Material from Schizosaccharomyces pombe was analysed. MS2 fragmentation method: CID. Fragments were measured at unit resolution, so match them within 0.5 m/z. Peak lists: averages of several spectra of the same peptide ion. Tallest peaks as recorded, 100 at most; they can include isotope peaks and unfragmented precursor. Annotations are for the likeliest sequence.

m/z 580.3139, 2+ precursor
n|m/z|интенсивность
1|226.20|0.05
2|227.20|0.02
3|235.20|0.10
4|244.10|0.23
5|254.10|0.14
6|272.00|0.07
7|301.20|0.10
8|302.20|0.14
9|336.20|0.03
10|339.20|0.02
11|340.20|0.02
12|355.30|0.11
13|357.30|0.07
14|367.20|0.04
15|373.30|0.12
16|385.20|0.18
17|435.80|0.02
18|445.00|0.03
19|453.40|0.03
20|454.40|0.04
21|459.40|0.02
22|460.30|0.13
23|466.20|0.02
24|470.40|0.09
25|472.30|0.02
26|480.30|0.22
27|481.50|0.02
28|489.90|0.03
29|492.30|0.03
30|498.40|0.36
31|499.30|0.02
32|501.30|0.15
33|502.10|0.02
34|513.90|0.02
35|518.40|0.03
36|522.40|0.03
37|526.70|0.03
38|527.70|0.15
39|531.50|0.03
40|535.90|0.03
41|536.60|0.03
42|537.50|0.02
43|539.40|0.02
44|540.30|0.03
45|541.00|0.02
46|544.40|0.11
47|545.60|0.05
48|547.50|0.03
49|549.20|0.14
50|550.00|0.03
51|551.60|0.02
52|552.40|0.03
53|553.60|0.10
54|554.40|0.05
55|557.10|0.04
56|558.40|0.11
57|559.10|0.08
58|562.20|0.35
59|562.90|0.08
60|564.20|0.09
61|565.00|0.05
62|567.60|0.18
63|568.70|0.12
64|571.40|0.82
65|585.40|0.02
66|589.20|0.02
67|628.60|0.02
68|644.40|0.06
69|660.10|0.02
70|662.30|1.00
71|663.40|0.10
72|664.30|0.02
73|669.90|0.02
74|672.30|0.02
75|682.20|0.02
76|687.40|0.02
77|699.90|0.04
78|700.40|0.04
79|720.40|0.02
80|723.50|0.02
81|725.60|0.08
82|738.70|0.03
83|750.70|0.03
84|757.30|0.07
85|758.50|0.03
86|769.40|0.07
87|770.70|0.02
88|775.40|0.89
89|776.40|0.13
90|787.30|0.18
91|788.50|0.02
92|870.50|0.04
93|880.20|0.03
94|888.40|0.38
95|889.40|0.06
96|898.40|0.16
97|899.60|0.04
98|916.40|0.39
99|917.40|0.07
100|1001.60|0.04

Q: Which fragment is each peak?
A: 373.30 -> y3 +EPK | 460.30 -> y4 +S | 662.30 -> y6 +SD | 775.40 -> y7 +L | 888.40 -> y8 +I | 1001.60 -> y9 +I | 501.30 -> y9++ | 385.20 -> b4 | 498.40 -> b5 +L | 585.40 -> b6 +S | 700.40 -> b7 +D | 787.30 -> b8 +S | 916.40 -> b9 +E | 870.50 -> y8-H2O | 254.10 -> b3-H2O | 367.20 -> b4-H2O | 480.30 -> b5-H2O | 769.40 -> b8-H2O | 898.40 -> b9-H2O | 357.30 -> a4 | 244.10 -> y2 or a3 | 571.40 -> p-H2O++ | 499.30 -> b5 iso1 | 663.40 -> y6 iso1 | 776.40 -> y7 iso1 | 889.40 -> y8 iso1 | 899.60 -> b9-H2O iso1 | 917.40 -> b9 iso1

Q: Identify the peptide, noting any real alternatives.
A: GTIILSDSEPK 99%